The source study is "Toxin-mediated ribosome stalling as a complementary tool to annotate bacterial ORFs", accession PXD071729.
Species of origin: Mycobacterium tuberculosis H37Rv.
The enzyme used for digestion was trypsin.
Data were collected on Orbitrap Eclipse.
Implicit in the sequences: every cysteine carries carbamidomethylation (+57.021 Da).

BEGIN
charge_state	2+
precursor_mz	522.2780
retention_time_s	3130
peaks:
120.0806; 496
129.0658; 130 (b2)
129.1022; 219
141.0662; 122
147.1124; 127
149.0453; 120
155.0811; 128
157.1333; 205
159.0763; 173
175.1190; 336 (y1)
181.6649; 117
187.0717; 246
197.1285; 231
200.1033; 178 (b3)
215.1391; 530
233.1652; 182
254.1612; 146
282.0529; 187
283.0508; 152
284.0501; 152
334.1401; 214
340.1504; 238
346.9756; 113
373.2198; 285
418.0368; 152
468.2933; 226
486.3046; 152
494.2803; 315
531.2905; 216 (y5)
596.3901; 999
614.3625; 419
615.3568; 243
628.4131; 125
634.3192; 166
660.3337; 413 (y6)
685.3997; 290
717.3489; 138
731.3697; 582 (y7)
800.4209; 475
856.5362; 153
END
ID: AGALAEAGLDR (0.99)
Elemental formula: C43H74N14O16
Calculated monoisotopic mass: 1042.5407 Da
Precursor mass error: +0.7 ppm
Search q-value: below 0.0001
Protein match: GTP 3',8-cyclase 2 (moaA2, P9WJS1)
Position in protein: 134-144
Taxon: Mycobacterium tuberculosis
Observed mass: 1042.541 Da
Order not shown by the fragments: A1-G2, A7-D10